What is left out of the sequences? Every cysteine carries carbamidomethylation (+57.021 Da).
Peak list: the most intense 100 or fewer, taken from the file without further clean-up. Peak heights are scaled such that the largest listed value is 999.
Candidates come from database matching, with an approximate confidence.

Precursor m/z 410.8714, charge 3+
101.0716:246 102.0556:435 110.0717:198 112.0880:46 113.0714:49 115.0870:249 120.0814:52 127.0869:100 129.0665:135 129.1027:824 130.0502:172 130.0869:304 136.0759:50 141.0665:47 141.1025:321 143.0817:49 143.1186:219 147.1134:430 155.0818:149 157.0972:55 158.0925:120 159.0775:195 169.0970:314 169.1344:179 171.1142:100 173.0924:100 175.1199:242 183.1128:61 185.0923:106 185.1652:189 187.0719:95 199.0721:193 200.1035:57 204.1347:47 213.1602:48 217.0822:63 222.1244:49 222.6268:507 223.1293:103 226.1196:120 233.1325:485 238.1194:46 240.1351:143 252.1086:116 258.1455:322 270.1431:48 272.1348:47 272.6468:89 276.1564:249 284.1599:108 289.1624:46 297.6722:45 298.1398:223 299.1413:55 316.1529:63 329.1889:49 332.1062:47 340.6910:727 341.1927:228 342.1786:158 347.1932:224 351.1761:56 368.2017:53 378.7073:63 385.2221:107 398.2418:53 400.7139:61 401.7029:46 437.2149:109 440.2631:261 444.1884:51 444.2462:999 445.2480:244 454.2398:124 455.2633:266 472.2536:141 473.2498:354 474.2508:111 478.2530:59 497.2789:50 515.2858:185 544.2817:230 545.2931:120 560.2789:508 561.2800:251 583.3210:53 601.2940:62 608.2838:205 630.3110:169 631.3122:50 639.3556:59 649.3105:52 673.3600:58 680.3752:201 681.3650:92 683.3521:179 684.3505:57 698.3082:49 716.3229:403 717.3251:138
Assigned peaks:
imm(Q)	101.0716
imm(E)	102.0556
b2-H2O++	120.0814
y1-H2O+	129.1027
y1-NH3+	130.0869
y1+	147.1134
y4++	222.6268
y4++ M+1	223.1293
b2-NH3+	240.1351
y5++	258.1455
y2+	276.1564
internal PAE	298.1398
internal PAE M+1	299.1413
y3+	347.1932
b4+	385.2221
y4+	444.2462
y4+ M+1	445.2480
b5-H2O+	454.2398
b5+	472.2536
y5+	515.2858
b6+	601.2940
y6+	630.3110
y6+ M+1	631.3122
b7-H2O+	698.3082
b7+	716.3229
b7+ M+1	717.3251
Call: KQAGSEDAPAEK [0.99]
Calculated mass: 1229.5888 Da; Mass error: +2.9 ppm; Matched intensity: 40%; Backbone bonds with an ion: 8 of 11; Organism: Chlorella vulgaris

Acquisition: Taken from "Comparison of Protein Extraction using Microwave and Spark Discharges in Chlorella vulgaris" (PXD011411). Sample from Chlorella vulgaris. Pellets bead-homogenised in TRIS/NaCl/TCEP buffer with CHAPS rinse; acetone precipitation, TCEP reduction, iodoacetamide alkylation, trypsin digestion, C18 stage-tip desalting; nano-LC reversed-phase C18 245 min gradient on Q Exactive, DDA Top10 HCD, label-free. The sample: material: whole cells; treatment: spark discharge; extract: pellet; time: directly processed. The enzyme used for digestion was trypsin. Fragmentation: HCD; instrument: Q Exactive.